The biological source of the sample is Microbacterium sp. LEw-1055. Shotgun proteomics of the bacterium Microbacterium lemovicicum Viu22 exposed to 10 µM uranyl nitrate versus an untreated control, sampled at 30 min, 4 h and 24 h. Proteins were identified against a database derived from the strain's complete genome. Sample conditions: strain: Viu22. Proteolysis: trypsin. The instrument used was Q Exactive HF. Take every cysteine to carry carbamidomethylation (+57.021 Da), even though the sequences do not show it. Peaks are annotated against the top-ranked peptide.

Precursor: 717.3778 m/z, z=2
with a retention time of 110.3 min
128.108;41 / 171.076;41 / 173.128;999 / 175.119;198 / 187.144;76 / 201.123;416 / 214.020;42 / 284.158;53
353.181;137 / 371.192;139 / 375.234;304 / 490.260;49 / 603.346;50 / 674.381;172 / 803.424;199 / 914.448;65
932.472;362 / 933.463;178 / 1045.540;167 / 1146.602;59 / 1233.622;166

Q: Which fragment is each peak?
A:
173.128 a2+
201.123 b2+
932.472 y8+
375.234 y3+
803.424 y7+
175.119 y1+
674.381 y6+
1045.540 y9+
1233.622 y11+
371.192 b4-H2O+
914.448 y8-H2O+
1146.602 y10+
603.346 y5+
490.260 y4+

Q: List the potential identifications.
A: {"SLSTIEEALDSLR": "confident, 99%"}

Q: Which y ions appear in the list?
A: y1, y3, y4, y5, y6, y7, y8, y9, y10 and y11.